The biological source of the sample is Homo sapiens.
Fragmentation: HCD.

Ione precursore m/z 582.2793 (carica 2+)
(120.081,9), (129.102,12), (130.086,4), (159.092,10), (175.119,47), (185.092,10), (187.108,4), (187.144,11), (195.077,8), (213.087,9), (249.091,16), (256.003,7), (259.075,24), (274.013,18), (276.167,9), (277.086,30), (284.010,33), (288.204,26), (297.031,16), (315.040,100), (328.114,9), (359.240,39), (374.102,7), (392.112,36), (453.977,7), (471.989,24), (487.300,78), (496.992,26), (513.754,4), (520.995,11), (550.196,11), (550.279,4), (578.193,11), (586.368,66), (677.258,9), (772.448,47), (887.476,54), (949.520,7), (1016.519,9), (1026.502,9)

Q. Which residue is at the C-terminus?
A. It is arginine (R).

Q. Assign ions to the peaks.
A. immonium W 159.092, y1 175.119, b2-CH4SO 213.087, a2 249.091, b2-H2O 259.075, b2 277.086, y2 288.204, b3-CH4SO 328.114, y3 359.240, b3-H2O 374.102, b3 392.112, y4 487.300, a4 550.196, precursor-CH4SO²⁺ 550.279, b4 578.193, y5 586.368, b5 677.258, y6 772.448, y7 887.476, y8 1016.519

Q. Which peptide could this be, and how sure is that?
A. M[+15.9949]EDWVQAIR
Match probability: 0.99
Runners-up: none

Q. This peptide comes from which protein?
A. Rho GTPase-activating protein 22 (ARHGAP22, Q7Z5H3), residues 133 to 141.

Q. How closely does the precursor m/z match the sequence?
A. The m/z should be 582.2793 in theory, so the error is 0.0 ppm.